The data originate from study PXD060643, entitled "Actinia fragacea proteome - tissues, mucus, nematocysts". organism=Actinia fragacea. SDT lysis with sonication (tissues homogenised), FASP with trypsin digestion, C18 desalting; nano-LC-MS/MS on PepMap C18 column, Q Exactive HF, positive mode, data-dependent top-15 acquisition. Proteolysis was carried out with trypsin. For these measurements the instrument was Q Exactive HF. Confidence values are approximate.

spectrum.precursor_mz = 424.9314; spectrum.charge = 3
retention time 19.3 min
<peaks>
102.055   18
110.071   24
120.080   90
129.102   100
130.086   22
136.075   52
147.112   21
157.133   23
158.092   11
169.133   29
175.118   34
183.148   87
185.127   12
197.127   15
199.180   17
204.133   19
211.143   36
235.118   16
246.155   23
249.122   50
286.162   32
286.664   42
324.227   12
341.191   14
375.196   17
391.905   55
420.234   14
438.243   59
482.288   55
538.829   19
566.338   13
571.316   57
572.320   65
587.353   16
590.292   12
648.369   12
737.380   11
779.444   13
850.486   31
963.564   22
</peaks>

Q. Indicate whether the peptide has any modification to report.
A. Negative.

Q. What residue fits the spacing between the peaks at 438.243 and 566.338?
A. Gap 128.095: lysine (K), residue mass 128.095.

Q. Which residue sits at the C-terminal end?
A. Residue: lysine (K).

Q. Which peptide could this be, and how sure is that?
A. VPILANVKPHGK (confidence 0.99)

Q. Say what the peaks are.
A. 110.07 -> imm H, 129.10 -> y1-H2O, 130.09 -> y1-NH3, 147.11 -> y1, 169.13 -> a2, 197.13 -> b2, 204.13 -> y2, 324.23 -> int. PIL, 341.19 -> y3, 391.91 -> y11 3+, 420.23 -> y4-H2O, 438.24 -> y4, 482.29 -> y9 2+, 538.83 -> y10 2+, 566.34 -> y5, 587.35 -> y11 2+, 779.44 -> y7, 850.49 -> y8, 963.56 -> y9